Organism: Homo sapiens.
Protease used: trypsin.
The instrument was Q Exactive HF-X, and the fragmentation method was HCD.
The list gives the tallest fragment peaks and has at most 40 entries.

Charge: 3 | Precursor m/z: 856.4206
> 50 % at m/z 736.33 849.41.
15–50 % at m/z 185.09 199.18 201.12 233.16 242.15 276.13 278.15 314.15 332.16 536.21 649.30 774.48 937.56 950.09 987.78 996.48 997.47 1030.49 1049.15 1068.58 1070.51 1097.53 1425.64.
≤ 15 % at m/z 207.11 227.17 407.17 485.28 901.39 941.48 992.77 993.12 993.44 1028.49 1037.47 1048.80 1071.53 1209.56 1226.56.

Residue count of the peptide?
The peptide is 22 residues long.

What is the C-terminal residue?
The residue is arginine (R).

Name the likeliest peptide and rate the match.
- ILPHTVLYMADSETFISLEECR [high, 99%]

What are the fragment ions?
736.33 y6
849.41 y7
996.48 y8
1097.53 y9
199.18 a2
536.21 y4
649.30 y5
1068.58 b9
201.12 int(TV)
774.48 b7
1226.56 y10
407.17 y3
227.17 b2

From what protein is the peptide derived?
F-box only protein 22 (FBXO22, Q8NEZ5), residues 97 to 118.

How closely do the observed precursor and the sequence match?
Compared with the calculated m/z (856.4222), the error amounts to -1.9 ppm.

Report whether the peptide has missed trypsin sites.
No missed cleavages.

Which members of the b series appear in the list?
b2, b7 and b9.